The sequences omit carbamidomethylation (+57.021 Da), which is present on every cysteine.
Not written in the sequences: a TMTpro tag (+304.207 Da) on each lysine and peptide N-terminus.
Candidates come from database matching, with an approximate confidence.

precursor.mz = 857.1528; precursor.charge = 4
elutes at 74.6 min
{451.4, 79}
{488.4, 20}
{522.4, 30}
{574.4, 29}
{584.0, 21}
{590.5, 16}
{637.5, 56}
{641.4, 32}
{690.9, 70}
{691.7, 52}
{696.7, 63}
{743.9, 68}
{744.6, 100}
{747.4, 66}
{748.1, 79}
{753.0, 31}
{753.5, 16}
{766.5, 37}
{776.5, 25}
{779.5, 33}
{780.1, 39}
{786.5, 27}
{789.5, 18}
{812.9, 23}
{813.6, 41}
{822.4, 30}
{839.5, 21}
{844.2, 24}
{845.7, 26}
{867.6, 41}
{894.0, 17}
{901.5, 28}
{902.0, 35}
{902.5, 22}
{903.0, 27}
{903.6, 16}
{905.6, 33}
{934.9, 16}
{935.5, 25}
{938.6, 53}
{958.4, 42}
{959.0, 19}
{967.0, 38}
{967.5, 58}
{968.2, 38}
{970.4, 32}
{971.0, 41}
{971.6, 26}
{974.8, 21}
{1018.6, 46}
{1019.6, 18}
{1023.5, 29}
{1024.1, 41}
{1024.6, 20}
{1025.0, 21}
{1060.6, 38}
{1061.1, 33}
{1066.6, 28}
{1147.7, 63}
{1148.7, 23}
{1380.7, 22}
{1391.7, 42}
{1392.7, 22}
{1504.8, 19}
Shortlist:
* SGEDESQEDVLMDEAPSNLSQASTLQANR (0.90)
Mods: only the fixed ones
Chemical formula: C132[13C]7H226N38[15N]2O58S
Theoretical neutral mass: 3424.5861 Da
Mass error: -1.2 ppm
Intensity explained: 17%
Precursor neutral mass: 3424.582 Da
Stretches of unproven order: S1-E5, S6-V10, P16-A22, S23-L25, Q26-R29
Annotation: {"488.4": "y4", "743.9": "y14++", "779.5": "y15++", "789.5": "y7", "812.9": "b12++", "822.4": "b5", "844.2": "y16++", "901.5": "y17++", "934.9": "b14++", "967.0": "y18++", "970.4": "b15++", "1023.5": "y19++", "1380.7": "b10"}

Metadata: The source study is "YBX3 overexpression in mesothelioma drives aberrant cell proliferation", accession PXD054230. Species of origin: Homo sapiens. OOPS (AGPC phase partition) interfaces and inputs solubilised in RapiGest, reduced, alkylated, trypsin digested, TMTpro labelled, high-pH reverse-phase fractionated; nano-LC C18 on Orbitrap Eclipse, DDA with TMT MS2/MS3. The sample: material: cultured cells; mixed conditions: mesothelioma patient-derived cell lines 7T, 8T, 13T and healthy primary control cells. Proteins were cut into peptides with trypsin. Fragmentation = CID. Fragment masses are of low resolution, good to about 0.5 m/z.